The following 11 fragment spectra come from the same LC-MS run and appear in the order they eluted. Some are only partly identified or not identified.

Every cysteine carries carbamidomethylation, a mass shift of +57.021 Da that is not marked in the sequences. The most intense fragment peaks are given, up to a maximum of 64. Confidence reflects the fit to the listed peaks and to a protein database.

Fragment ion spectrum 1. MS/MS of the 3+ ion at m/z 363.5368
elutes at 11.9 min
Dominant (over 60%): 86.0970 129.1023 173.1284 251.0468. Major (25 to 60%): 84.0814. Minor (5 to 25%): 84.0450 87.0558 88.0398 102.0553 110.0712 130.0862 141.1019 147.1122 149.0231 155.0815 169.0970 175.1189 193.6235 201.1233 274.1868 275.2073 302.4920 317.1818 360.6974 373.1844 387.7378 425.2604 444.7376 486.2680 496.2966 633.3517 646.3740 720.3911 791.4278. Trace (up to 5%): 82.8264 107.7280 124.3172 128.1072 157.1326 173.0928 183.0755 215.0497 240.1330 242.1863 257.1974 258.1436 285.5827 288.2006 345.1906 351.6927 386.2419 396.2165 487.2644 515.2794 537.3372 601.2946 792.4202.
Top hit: KEKEEAVQK [0.60]
Annotated peaks: y1 at 147.1122 | b2 at 258.1436 | b3 at 386.2419 | b3²⁺ at 193.6235 | b4 at 515.2794 | y1-H2O at 129.1023 | y1-NH3 at 130.0862 | b2-H2O at 240.1330 | imm(E-H2O) at 84.0450 | imm(K-NH3) at 84.0814 | imm(E) at 102.0553

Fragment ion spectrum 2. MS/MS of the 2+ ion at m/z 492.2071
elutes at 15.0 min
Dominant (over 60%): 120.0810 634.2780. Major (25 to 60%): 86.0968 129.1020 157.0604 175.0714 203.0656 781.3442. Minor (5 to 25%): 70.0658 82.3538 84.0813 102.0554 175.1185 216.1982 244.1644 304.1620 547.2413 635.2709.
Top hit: SDFSNEER [0.99]
Matched intensity: 65%; Cleavages seen: 5 of 7
Annotated peaks: y1 at 175.1185 | y2 at 304.1620 | y4 at 547.2413 | y5 at 634.2780 | y6 at 781.3442 | b2 at 203.0656 | a2 at 175.0714 | imm(E) at 102.0554 | imm(F) at 120.0810

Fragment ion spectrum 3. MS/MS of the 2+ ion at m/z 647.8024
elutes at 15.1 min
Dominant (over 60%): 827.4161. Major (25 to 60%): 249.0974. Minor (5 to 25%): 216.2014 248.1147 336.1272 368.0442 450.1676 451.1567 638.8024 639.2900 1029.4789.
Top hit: QHSDPCALNPR [0.60]
Annotated peaks: y7 at 827.4161 | y9 at 1029.4789 | b2-H2O at 248.1147 | b2-NH3 at 249.0974 | b3-NH3 at 336.1272 | b4-H2O at 450.1676 | b4-NH3 at 451.1567 | parent-H2O²⁺ at 638.8024 | parent-NH3²⁺ at 639.2900

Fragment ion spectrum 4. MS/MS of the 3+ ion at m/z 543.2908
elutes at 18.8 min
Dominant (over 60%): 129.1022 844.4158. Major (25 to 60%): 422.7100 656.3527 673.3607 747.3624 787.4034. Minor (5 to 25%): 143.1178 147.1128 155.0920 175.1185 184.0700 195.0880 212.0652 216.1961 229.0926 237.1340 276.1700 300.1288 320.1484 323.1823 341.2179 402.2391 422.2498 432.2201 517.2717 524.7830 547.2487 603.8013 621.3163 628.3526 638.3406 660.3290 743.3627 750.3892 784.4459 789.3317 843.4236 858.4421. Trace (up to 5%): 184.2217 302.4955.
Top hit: KMTLRPGPVTQEDR [0.90]
Matched intensity: 34%; Cleavages seen: 5 of 13
Annotated peaks: y1 at 175.1185 | y4 at 547.2487 | y6 at 747.3624 | y7 at 844.4158 | y7²⁺ at 422.7100 | y13²⁺ at 750.3892 | b7 at 784.4459

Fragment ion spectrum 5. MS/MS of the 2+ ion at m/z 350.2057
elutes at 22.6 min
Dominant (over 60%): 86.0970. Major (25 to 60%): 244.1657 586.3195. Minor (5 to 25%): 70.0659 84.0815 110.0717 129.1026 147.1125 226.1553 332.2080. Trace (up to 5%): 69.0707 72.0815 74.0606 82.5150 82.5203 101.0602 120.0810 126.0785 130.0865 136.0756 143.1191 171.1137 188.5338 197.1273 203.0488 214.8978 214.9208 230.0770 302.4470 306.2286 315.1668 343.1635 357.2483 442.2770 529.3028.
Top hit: IGGDLPK [0.99]
Matched intensity: 77%; Cleavages seen: 5 of 6
Annotated peaks: y1 at 147.1125 | y2 at 244.1657 | y3 at 357.2483 | y5 at 529.3028 | y6 at 586.3195 | b2 at 171.1137 | b4 at 343.1635 | y1-H2O at 129.1026 | y1-NH3 at 130.0865 | y2-H2O at 226.1553 | a2 at 143.1191 | a4 at 315.1668 | int. GGD at 230.0770 | imm(P) at 70.0659 | imm(K-NH3) at 84.0815 | imm(L/I) at 86.0970

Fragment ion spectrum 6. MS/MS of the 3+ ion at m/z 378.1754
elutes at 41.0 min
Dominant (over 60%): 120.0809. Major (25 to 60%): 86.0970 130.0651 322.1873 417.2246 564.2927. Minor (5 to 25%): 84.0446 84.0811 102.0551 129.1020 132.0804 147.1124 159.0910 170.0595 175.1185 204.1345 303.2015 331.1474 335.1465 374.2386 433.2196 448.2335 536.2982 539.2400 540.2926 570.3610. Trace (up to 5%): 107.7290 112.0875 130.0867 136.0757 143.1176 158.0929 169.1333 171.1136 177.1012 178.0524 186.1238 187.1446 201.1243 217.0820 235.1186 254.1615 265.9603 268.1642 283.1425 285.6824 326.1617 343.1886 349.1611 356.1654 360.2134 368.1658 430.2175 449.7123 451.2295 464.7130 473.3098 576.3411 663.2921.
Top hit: no peptide assigned
Some peaks fit a peptide that may have been co-isolated: RPYFPVAVGK, 3+, precursor 378.55. Ions: y1 at 147.1124 | y2 at 204.1345 | b2 at 254.1615 | y3 at 303.2015 | y4 at 374.2386 | b3 at 417.2246 | y5 at 473.3098 | b4 at 564.2927 | y6 at 570.3610

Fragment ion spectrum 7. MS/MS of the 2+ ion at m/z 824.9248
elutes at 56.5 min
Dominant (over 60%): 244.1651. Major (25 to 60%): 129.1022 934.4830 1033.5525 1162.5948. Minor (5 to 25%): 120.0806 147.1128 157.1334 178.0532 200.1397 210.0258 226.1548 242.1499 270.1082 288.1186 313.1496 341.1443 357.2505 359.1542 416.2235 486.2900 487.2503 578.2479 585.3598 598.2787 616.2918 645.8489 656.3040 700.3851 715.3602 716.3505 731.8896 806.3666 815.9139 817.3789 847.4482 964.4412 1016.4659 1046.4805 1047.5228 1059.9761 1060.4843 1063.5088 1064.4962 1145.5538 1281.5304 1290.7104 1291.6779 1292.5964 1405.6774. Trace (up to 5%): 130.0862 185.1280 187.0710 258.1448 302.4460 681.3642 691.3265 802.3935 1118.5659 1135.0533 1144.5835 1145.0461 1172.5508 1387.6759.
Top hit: ADTAKEVSFDVELPK [0.99]
Matched intensity: 77%; Cleavages seen: 13 of 14
Annotated peaks: y1 at 147.1128 | y2 at 244.1651 | y3 at 357.2505 | y4 at 486.2900 | y5 at 585.3598 | y6 at 700.3851 | y7 at 847.4482 | y8 at 934.4830 | y9 at 1033.5525 | y10 at 1162.5948 | y11²⁺ at 645.8489 | y12²⁺ at 681.3642 | y13²⁺ at 731.8896 | b2 at 187.0710 | b3 at 288.1186 | b4 at 359.1542 | b5 at 487.2503 | b6 at 616.2918 | b7 at 715.3602 | b8 at 802.3935 | b10 at 1064.4962 | b12 at 1292.5964 | b13 at 1405.6774 | y1-H2O at 129.1022 | y1-NH3 at 130.0862 | y2-H2O at 226.1548 | y10-H2O at 1144.5835 | b3-H2O at 270.1082 | b4-H2O at 341.1443 | b6-H2O at 598.2787 | b10-H2O at 1046.4805 | b11-H2O at 1145.5538 | b13-H2O at 1387.6759 | parent-H2O²⁺ at 815.9139 | int. AK at 200.1397 | int. KE at 258.1448 | imm(F) at 120.0806

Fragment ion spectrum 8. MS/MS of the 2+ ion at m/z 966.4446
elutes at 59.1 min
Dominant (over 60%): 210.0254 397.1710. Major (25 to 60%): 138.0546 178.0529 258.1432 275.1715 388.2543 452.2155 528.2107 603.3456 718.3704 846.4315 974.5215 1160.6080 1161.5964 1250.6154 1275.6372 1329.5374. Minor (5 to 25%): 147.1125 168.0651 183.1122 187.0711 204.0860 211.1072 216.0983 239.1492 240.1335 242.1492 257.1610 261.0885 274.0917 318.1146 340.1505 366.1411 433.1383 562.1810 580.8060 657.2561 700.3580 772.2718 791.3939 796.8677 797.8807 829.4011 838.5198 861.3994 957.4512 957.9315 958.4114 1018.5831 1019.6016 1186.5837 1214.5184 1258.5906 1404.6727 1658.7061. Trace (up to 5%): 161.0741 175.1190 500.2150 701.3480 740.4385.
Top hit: [-17.0265]-QVEGMEDWKQDSQLQK [0.99]
Matched intensity: 65%; Cleavages seen: 13 of 15
Annotated peaks: y1 at 147.1125 | y2 at 275.1715 | y3 at 388.2543 | y5 at 603.3456 | y6 at 718.3704 | y7 at 846.4315 | y8 at 974.5215 | y9 at 1160.6080 | y9²⁺ at 580.8060 | y10 at 1275.6372 | y11 at 1404.6727 | y13²⁺ at 796.8677 | y14²⁺ at 861.3994 | b2 at 211.1072 | b3 at 340.1505 | b4 at 397.1710 | b5 at 528.2107 | b6 at 657.2561 | b7 at 772.2718 | b10 at 1214.5184 | b11 at 1329.5374 | y2-H2O at 257.1610 | y2-NH3 at 258.1432 | y6-H2O at 700.3580 | y6-NH3 at 701.3480 | y7-NH3 at 829.4011 | y10-NH3 at 1258.5906 | a2 at 183.1122 | a5 at 500.2150 | parent-NH3²⁺ at 957.9315 | int. EG at 187.0711 | int. SQ at 216.0983 | int. QL at 242.1492 | int. ME at 261.0885 | int. GMED at 433.1383

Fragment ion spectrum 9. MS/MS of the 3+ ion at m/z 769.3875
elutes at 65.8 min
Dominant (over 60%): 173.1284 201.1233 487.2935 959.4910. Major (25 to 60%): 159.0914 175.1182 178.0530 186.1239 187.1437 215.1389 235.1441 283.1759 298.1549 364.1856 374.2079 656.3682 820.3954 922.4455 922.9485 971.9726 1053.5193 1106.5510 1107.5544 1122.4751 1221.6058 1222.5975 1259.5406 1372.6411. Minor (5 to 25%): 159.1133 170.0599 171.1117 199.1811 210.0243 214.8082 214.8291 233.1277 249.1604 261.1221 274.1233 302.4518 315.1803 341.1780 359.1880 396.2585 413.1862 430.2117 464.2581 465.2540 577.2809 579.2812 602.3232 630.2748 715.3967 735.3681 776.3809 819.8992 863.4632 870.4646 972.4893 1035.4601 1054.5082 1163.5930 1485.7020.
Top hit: not identified

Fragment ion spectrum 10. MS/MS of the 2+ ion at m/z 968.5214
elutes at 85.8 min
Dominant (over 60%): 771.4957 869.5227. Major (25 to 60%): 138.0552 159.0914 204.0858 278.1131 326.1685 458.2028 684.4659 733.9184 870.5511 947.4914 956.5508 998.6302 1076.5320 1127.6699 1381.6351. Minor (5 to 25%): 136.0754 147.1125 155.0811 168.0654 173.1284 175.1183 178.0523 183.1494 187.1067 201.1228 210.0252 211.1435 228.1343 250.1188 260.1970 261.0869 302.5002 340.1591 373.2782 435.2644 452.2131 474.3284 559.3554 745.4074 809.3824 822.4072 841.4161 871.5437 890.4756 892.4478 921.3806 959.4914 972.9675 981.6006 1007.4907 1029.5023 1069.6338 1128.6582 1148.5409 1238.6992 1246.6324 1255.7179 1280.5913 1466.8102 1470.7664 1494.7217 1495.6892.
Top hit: [-17.0265]-QLTSGPNQEQVSPLTLLK [0.99]
Matched intensity: 39%; Cleavages seen: 12 of 17
Annotated peaks: y1 at 147.1125 | y2 at 260.1970 | y3 at 373.2782 | y4 at 474.3284 | y6 at 684.4659 | y7 at 771.4957 | y8 at 870.5511 | y9 at 998.6302 | y10 at 1127.6699 | y11 at 1255.7179 | y13 at 1466.8102 | y13²⁺ at 733.9184 | b3 at 326.1685 | b8 at 809.3824 | y9-NH3 at 981.6006 | y11-NH3 at 1238.6992 | b5-H2O at 452.2131 | b9-NH3 at 921.3806 | b11-NH3 at 1148.5409 | int. PNQ at 340.1591

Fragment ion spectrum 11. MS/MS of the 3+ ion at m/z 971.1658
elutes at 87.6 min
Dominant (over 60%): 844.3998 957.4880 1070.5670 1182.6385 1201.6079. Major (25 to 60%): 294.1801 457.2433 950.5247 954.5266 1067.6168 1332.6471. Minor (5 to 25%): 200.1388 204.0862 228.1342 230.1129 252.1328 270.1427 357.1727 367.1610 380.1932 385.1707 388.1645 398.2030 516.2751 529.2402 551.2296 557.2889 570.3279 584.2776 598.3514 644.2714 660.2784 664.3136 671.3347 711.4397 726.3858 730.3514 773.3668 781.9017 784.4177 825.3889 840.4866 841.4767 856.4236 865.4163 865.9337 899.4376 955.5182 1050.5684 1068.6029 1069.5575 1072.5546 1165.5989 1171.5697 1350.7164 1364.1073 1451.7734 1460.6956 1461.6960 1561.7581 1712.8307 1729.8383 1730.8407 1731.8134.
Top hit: GLIKDALENIDPATQMMILNCIYFK [0.99]
Matched intensity: 82%; Cleavages seen: 17 of 24
Annotated peaks: y2 at 294.1801 | y3 at 457.2433 | y4 at 570.3279 | y5 at 730.3514 | y6 at 844.3998 | y7 at 957.4880 | y8 at 1070.5670 | y9 at 1201.6079 | y10 at 1332.6471 | y11 at 1460.6956 | y12 at 1561.7581 | y14 at 1729.8383 | y14²⁺ at 865.4163 | b6 at 598.3514 | b7 at 711.4397 | b8 at 840.4866 | b9 at 954.5266 | b10 at 1067.6168 | b11 at 1182.6385 | b13 at 1350.7164 | b14 at 1451.7734 | b14²⁺ at 726.3858 | b21²⁺ at 1171.5697 | y5-NH3²⁺ at 357.1727 | y14-NH3 at 1712.8307 | y14-H2O²⁺ at 856.4236 | b10-NH3 at 1050.5684 | b11-NH3 at 1165.5989 | b15-NH3²⁺ at 781.9017 | int. NI-CO at 200.1388 | int. NI at 228.1342 | int. TQ at 230.1129 | int. PAT-H2O at 252.1328 | int. PAT at 270.1427 | int. DPAT at 385.1707 | int. LNC at 388.1645 | int. PATQ at 398.2030 | int. PATQM at 529.2402 | int. NCIY at 551.2296 | int. PATQMM at 660.2784 | y11 iso1 at 1461.6960 | y14 iso1 at 1730.8407

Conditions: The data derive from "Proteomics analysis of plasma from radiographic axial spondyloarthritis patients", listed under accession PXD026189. Biological source: Homo sapiens. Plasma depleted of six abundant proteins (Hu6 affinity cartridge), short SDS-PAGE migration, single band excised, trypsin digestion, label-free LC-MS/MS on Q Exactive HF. Sample conditions: material: depleted plasma; time: baseline; treatment: none (pre-treatment); clinical group: axial spondyloarthritis, responder. The protein sample was treated with trypsin for digestion. MS used: Q Exactive HF.